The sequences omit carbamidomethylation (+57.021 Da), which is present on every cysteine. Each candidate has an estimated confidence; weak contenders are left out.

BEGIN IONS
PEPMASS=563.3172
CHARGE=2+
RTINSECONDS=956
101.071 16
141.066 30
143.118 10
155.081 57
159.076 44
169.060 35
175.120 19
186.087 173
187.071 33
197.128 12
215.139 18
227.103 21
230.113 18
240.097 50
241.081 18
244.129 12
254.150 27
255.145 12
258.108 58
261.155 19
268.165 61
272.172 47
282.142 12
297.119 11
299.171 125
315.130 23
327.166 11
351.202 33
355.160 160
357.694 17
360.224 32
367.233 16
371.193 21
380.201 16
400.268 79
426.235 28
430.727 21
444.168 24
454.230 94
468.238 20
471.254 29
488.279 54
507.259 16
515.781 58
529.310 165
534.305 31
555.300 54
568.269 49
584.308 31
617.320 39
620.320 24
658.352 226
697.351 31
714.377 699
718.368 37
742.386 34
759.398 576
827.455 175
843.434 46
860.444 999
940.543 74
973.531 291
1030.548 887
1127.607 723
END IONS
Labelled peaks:
mz,ion
101.071,immonium Q
169.060,b2-NH3
186.087,b2
244.129,y2-NH3
261.155,y2
282.142,b3-NH3
299.171,b3
355.160,internal PEQ
357.694,y6²⁺
360.224,y3
454.230,internal PEQV
471.254,y4-NH3
488.279,y4
568.269,internal PEQVN
617.320,y5
697.351,y6-NH3
714.377,y6
827.455,y7
940.543,y8
Ranking:
- GQLLPEQVNK [99%]
Elemental formula: C49H84N14O16 | Theoretical neutral mass: 1124.6190 Da | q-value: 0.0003 | Observed mass: 1124.620 Da

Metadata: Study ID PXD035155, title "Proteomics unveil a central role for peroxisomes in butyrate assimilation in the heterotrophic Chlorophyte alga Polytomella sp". Species of origin: Polytomella sp. SAG 198.80. Recorded for this sample: strain: SAG 198.80; material: cells; medium: HBP medium with butyrate (1 gC/L); time: exponential growth phase. Digestion was done with trypsin. Acquired on Q Exactive HF.